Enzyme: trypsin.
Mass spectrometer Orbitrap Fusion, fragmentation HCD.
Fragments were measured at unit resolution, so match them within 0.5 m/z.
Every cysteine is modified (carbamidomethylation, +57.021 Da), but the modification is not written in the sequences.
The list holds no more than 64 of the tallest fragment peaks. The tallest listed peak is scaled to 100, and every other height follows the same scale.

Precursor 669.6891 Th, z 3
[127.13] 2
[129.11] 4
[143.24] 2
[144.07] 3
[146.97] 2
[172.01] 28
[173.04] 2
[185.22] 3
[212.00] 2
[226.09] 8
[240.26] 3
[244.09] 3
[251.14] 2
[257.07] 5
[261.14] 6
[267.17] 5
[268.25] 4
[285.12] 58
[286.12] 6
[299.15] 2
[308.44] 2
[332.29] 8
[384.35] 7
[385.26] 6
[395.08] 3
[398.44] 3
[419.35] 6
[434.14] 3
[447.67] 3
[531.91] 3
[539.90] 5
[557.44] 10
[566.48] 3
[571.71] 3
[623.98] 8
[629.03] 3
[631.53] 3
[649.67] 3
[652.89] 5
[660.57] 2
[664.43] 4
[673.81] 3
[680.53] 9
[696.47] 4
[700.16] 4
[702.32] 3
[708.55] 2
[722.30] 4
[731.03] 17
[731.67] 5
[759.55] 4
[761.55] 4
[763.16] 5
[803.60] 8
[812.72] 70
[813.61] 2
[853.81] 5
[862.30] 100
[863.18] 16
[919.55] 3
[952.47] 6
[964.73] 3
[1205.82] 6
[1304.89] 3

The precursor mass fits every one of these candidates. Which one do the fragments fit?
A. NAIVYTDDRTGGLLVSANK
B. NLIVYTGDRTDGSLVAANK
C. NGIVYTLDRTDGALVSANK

Option C, NGIVYTLDRTDGALVSANK. Tally of matched b and y ions: 8 for A, 11 for B and 18 for C.

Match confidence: 0.99
Fragment matches: 261.14 is y2, 332.29 is y3, 419.35 is y4, 702.32 is y7, 759.55 is y8, 566.48 is y11^2, 623.98 is y12^2, 680.53 is y13^2, 731.03 is y14^2, 812.72 is y15^2, 862.30 is y16^2, 172.01 is b2, 285.12 is b3, 384.35 is b4, 761.55 is b7, 129.11 is y1-H2O, 557.44 is y11-H2O^2, 267.17 is b3-H2O, 144.07 is a2